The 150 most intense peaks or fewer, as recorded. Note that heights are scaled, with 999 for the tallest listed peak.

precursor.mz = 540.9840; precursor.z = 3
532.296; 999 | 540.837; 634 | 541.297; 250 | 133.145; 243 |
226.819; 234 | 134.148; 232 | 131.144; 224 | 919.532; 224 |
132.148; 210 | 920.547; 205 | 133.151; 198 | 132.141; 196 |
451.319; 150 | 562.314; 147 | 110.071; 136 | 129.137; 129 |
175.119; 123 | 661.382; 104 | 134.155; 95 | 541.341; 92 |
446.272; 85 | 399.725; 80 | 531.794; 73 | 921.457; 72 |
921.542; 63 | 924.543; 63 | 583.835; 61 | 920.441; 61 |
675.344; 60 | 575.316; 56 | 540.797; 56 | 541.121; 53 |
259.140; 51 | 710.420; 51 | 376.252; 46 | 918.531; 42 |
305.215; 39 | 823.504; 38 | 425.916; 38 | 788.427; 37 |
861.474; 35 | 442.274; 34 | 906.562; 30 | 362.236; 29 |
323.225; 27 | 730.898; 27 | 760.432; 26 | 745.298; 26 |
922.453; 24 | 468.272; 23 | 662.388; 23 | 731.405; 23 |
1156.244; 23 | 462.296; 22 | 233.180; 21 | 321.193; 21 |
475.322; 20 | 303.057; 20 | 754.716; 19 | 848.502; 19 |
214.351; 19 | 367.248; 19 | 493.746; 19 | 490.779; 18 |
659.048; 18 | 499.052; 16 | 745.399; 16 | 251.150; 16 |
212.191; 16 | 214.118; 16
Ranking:
* [TMTpro]-AADVHLC[Carbamidomethyl]VK[TMTpro] | 99%
Molecular formula: C59[13C]14H123N15[15N]4O19S
Error: -0.8 ppm
Intensity explained: 35%
Bond coverage: 6 of 8
Precursor neutral mass: 1619.930 Da
Stretches of unproven order: A2-D3, C7-V8
Ion assignments: 451.319 y1, 710.420 y3, 823.504 y4, 376.252 b1, 562.314 b3, 661.382 b4, 399.725 b5++, 110.071 H immonium, 305.215 cleaved tag, 129.137 reporter, 131.144 reporter, 132.141 reporter, 132.148 reporter, 133.145 reporter, 133.151 reporter, 134.148 reporter, 134.155 reporter, 662.388 b4 M+1

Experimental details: The peptides result from digestion with trypsin. Instrument of acquisition: Orbitrap Fusion Lumos.